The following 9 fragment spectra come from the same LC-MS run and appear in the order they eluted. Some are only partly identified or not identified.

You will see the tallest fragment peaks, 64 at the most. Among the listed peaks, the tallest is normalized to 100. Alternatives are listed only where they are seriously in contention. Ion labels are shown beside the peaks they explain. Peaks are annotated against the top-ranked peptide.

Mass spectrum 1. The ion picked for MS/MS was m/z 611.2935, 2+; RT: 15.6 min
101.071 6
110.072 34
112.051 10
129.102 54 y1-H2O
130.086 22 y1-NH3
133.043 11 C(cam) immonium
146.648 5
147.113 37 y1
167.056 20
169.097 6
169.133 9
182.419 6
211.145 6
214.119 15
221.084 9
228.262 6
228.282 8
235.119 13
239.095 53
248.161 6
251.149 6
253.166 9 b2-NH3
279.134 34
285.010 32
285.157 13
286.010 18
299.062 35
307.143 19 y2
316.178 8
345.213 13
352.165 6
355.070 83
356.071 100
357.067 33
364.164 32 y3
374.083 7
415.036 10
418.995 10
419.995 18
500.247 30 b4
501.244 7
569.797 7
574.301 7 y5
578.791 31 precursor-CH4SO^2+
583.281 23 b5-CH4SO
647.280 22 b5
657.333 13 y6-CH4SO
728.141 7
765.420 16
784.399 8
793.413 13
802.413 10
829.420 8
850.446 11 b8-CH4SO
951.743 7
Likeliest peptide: IRDDM(ox)PIGC(cam)K selected as M+1
Match confidence: secure, 99%

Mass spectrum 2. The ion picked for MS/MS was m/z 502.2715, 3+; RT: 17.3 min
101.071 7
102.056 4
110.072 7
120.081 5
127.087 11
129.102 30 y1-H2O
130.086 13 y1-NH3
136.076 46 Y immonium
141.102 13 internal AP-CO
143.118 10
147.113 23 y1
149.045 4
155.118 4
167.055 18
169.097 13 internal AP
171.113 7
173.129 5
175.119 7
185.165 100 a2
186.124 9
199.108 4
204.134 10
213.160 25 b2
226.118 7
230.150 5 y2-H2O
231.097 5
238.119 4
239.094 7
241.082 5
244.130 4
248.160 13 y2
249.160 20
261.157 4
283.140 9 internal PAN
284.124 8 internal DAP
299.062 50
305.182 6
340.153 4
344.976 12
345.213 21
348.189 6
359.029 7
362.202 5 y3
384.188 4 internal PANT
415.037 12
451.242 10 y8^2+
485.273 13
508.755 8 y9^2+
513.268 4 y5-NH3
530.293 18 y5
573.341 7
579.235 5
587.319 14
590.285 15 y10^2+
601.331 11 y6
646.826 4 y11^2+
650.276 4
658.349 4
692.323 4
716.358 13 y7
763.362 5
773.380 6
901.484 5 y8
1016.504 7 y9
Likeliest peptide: LVIYDK(cam)DAPANTK
Match confidence: uncertain, 50%
Competing matches: LVIYDKD(cam)APANTK - outside chance, 20%
Same sequence; the site is what is uncertain.

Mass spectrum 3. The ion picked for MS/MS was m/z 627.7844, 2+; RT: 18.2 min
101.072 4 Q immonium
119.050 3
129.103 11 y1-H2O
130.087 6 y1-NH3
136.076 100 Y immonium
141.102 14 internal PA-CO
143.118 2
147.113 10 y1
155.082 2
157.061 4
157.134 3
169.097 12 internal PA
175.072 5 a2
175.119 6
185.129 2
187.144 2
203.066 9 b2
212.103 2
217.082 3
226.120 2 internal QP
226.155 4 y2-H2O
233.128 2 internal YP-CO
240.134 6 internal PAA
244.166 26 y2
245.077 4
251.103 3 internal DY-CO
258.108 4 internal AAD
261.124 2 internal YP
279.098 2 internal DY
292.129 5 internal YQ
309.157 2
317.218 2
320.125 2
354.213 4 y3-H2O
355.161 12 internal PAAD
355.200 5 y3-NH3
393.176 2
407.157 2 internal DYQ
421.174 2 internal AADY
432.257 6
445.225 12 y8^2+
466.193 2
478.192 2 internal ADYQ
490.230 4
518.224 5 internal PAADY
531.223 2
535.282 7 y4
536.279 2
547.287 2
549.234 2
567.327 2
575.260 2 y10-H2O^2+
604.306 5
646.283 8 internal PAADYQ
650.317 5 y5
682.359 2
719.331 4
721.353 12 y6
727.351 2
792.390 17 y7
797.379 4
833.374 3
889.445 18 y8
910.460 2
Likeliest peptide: SDYPAADYQPK
Match confidence: secure, 99%

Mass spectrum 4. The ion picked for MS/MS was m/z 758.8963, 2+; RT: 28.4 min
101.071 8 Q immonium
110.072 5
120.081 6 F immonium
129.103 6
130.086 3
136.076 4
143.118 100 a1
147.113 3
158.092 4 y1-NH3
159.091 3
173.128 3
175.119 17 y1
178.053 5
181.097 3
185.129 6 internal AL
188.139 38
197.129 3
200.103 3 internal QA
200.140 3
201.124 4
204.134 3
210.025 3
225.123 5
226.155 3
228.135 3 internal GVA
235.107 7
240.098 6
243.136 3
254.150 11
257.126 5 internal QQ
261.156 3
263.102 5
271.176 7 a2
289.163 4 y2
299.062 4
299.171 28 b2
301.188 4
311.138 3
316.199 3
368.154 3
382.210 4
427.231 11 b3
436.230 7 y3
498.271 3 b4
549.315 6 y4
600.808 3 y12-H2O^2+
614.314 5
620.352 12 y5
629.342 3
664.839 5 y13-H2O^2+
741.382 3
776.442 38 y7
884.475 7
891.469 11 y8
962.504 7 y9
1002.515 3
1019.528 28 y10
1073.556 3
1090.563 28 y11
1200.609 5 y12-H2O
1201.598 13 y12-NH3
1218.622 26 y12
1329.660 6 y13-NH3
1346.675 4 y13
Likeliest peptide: (cam)-LQQAGADGVALFNR
Match confidence: probable, 85%

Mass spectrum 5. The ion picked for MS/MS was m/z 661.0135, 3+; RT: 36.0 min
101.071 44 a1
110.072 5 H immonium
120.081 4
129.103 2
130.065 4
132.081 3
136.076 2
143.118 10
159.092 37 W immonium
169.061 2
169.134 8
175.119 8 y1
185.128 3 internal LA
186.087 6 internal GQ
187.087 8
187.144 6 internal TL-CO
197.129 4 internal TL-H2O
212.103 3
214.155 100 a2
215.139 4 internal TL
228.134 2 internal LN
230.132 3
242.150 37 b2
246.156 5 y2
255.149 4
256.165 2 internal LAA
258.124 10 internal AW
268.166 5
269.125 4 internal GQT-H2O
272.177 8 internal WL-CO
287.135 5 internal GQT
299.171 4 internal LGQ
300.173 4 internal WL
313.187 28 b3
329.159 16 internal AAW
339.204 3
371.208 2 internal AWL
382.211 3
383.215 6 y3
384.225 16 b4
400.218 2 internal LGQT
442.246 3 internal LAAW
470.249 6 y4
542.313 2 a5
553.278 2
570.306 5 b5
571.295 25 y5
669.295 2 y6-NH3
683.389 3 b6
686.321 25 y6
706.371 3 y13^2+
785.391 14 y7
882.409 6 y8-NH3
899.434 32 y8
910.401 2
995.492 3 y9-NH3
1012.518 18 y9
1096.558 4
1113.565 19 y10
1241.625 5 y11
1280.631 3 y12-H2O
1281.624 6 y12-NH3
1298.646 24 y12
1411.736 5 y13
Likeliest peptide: (cam)-ALAAWLGQTLNVDTSHAR
Match confidence: favoured, 75%

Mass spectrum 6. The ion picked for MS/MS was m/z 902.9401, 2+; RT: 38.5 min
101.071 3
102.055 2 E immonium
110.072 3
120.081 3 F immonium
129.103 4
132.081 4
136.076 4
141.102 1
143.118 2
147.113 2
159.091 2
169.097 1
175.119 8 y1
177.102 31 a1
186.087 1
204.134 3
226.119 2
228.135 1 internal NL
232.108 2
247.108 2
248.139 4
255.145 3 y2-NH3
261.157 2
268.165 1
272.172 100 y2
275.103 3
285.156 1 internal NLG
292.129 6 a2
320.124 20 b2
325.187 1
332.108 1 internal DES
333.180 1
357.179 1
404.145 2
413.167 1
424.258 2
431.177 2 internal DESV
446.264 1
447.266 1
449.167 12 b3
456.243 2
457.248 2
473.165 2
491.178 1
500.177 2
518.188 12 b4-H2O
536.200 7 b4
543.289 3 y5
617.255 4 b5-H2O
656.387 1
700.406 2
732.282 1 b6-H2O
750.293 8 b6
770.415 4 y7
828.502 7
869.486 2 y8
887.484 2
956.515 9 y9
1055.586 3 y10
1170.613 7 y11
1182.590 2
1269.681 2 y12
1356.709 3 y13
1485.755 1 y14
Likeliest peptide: (cam)-FDESVDVSVNLGVDPR
Match confidence: favoured, 70%

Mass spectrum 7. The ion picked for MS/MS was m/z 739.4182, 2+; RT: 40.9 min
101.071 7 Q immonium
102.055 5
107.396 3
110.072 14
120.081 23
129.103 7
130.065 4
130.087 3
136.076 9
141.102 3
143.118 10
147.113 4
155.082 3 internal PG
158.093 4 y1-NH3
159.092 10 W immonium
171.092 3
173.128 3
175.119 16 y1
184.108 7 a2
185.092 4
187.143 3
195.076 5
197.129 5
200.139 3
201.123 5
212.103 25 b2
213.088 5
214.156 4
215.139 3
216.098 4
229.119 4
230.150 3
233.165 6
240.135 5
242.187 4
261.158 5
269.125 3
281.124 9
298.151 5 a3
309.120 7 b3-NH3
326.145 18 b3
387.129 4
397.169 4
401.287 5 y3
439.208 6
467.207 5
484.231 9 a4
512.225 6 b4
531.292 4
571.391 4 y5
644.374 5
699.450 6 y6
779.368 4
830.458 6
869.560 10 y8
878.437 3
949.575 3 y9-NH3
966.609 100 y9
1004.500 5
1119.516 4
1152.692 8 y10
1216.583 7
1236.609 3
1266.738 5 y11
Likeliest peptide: (cam)-GPNWPGIQAVLIR
Match confidence: favoured, 70%

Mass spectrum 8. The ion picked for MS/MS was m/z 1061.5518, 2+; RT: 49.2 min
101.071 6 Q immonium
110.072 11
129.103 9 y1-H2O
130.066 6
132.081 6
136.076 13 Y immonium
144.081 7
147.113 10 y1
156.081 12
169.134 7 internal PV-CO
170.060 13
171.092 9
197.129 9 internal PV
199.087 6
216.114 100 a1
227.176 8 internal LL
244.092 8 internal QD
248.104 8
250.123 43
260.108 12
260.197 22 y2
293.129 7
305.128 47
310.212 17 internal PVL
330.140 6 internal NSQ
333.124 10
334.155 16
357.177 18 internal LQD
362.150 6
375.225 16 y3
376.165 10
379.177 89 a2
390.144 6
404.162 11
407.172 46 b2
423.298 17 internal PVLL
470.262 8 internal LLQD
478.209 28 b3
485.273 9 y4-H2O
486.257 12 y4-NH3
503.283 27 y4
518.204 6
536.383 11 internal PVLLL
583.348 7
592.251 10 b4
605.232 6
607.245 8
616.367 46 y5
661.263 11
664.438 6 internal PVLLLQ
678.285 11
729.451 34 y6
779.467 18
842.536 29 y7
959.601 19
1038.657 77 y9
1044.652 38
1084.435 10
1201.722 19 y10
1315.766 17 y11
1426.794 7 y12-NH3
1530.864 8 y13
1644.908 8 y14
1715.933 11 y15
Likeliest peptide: (cam)-WYANSQNYPVLLLQDLK
Match confidence: uncertain, 55%

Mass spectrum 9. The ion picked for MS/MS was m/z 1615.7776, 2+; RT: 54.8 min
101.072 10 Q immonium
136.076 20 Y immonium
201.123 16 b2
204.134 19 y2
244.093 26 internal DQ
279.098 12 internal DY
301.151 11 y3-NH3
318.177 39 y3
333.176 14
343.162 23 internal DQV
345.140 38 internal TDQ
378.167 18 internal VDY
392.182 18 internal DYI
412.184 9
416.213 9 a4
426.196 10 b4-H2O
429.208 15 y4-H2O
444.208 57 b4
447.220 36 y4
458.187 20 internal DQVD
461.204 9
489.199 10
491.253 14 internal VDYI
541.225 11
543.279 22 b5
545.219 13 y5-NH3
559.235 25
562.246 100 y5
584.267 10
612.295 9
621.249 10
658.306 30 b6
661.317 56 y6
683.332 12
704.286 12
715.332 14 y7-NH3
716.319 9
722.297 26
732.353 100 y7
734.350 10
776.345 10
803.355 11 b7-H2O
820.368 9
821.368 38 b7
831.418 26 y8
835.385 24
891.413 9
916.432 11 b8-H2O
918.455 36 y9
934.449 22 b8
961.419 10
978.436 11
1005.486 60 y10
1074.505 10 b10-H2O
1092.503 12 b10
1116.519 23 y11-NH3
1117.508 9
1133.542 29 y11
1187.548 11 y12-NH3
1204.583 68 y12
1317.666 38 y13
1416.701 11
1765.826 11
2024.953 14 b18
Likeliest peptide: VTDQVDYISAIEEGEYVIAQSSVAVDENGK selected as M+2
Match confidence: secure, 99%

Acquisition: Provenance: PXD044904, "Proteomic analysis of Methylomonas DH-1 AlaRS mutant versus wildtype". Material from Methylomonas sp. was analysed. The sample: strain: DH-1; material: cells; medium: nitrate mineral salts medium with 20% methane. The peptides come from proteins digested with trypsin. Data were collected with HCD fragmentation on Q Exactive Plus.